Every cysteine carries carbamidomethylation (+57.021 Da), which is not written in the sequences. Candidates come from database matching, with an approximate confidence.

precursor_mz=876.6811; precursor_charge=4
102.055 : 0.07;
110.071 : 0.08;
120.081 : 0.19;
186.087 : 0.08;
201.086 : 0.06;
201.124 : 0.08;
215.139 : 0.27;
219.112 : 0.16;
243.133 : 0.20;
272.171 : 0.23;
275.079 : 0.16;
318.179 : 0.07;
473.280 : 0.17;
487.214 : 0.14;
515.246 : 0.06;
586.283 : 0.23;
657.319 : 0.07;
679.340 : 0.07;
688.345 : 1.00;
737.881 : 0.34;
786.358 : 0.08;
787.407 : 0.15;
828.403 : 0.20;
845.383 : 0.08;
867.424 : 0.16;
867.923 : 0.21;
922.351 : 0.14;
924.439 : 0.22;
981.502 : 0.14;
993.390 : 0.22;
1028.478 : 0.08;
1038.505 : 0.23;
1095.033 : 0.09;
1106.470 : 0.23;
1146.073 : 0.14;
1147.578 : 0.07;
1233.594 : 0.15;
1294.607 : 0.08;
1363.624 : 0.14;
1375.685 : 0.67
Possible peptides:
  IEPSSSQVAEGQTLDLNCVVPGQSHAQVTWHK selected as M+1: 0.90
Monoisotopic mass: 3501.6947 Da
Cleavages seen: 10 of 31
Peak assignments: 1375.69 is y12, 688.35 is y12²⁺, 737.88 is y13²⁺, 787.41 is y14²⁺, 867.42 is y15²⁺, 924.44 is y16²⁺, 1038.51 is y18²⁺, 1095.03 is y19²⁺, 243.13 is b2, 828.40 is b8, 1028.48 is b10, 679.34 is y12-H2O²⁺, 215.14 is a2, 186.09 is internal-GQ, 201.09 is internal-AE, 201.12 is internal-VT, 275.08 is internal-NC, 487.21 is internal-PSSSQ, 586.28 is internal-PSSSQV, 102.06 is imm E, 110.07 is imm H, 867.92 is y15²⁺ isotope

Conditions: Sample origin: Homo sapiens. Conditions of this sample: fraction: 08. Protease: trypsin. The data were collected using HCD fragmentation.